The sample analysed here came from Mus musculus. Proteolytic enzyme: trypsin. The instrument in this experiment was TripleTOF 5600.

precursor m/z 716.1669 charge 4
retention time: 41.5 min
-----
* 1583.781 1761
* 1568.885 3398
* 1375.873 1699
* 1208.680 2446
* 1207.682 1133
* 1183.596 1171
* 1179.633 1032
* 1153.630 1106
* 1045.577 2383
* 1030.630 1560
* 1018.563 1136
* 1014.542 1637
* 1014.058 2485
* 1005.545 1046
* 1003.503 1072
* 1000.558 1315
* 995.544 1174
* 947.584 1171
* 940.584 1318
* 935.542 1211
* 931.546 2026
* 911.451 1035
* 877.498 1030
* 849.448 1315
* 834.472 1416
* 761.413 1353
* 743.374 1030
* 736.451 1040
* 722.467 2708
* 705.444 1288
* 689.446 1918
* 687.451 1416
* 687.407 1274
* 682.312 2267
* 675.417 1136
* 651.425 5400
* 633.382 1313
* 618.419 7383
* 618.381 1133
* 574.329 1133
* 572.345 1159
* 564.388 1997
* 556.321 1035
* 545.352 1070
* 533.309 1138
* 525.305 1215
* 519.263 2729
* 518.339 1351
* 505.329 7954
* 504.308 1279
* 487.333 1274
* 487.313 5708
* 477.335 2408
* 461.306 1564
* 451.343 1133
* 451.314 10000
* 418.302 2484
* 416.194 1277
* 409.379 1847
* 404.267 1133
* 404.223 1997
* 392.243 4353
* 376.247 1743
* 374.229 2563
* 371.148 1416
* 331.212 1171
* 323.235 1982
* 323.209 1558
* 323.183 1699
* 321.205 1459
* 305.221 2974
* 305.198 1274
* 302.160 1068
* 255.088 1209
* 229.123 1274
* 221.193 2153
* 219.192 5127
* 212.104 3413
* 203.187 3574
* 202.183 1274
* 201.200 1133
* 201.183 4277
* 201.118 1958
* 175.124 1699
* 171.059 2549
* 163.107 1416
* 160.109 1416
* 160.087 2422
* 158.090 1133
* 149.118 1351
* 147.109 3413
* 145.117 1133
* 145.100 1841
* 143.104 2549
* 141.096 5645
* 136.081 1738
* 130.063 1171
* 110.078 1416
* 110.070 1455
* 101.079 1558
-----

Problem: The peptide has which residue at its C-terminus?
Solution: K, that is, lysine.

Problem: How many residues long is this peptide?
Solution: 18 residues.

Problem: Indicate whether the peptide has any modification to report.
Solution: Yes - an iTRAQ 8-plex tag on the N-terminus, an iTRAQ 8-plex tag on K9 and an iTRAQ 8-plex tag on K18.

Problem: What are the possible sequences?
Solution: [iTRAQ8plex]-SIISETSNK[iTRAQ8plex]IDTEIASLK[iTRAQ8plex]
Estimated probability: 99%

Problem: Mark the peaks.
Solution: 451.314 [y1]; 651.425 [y3]; 722.467 [y4]; 392.243 [b1]; 505.329 [b2]; 618.419 [b3]; 705.444 [b4]; 834.472 [b5]; 935.542 [b6]; 1568.885 [b9]; 1014.058 [b13++]; 947.584 [y6-NH3]; 487.313 [b2-H2O]; 1005.545 [b13-NH3++]; 477.335 [a2]

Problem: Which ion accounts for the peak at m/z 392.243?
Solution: m/z 392.243 = b1; the first residue (S), charge 1+.

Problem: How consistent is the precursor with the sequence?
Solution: From the calculated m/z, 716.1704, an error of -4.9 ppm follows.

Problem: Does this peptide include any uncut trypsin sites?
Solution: 1, after K9.

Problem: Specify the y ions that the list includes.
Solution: y1, y3 and y4.